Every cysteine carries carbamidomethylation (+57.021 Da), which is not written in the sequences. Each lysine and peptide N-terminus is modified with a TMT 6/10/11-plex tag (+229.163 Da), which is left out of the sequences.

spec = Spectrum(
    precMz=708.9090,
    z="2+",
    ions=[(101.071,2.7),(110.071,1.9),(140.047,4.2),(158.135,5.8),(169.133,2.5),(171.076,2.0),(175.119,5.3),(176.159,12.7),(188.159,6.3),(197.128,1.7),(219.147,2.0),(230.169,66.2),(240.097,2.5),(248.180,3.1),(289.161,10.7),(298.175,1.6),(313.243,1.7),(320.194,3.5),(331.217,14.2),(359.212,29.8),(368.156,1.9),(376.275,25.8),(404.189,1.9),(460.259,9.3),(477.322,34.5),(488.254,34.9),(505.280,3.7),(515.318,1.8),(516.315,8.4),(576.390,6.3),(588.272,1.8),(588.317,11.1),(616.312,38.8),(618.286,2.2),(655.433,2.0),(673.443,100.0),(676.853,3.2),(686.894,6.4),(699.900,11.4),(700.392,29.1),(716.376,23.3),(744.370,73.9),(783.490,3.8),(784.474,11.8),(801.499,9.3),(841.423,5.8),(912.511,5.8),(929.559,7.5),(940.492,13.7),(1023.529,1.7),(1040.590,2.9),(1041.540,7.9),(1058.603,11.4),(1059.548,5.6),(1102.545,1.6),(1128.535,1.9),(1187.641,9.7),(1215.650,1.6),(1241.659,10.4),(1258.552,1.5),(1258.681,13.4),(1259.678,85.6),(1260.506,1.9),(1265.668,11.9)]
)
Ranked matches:
* EEQQPVTK (99%)
Mods: only the fixed ones; Monoisotopic mass: 1415.8026 Da; Mass error: +0.6 ppm; Backbone bonds with an ion: 7 of 7; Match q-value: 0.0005; From protein: SAFB-like transcription modulator (NEMVEDRAFT_v1g244062, A7SAZ9); Protein positions: 83-90; Observed mass: 1415.803 Da; Stretches of unproven order: none
Explained peaks: 101.071 is imm Q | 169.133 is internal-PV-CO | 197.128 is internal-PV | 230.169 is tag ion | 298.175 is internal-PVT | 331.217 is a1 | 359.212 is b1 | 376.275 is y1 | 460.259 is a2 | 477.322 is y2 | 488.254 is b2 | 576.390 is y3 | 588.317 is a3 | 616.312 is b3 | 655.433 is y4-H2O | 673.443 is y4 | 699.900 is prec-H2O(2+) | 700.392 is prec-NH3(2+) | 716.376 is a4 | 744.370 is b4 | 783.490 is y5-H2O | 784.474 is y5-NH3 | 801.499 is y5 | 841.423 is b5 | 929.559 is y6 | 940.492 is b6 | 1023.529 is b7-H2O | 1040.590 is y7-H2O | 1041.540 is b7 | 1058.603 is y7

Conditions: The analysed material came from Nematostella vectensis. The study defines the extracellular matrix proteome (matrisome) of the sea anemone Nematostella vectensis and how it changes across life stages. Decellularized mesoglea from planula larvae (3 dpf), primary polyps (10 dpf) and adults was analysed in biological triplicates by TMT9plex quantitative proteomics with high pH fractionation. Cleaved with trypsin. Mass spectrometer: Q Exactive.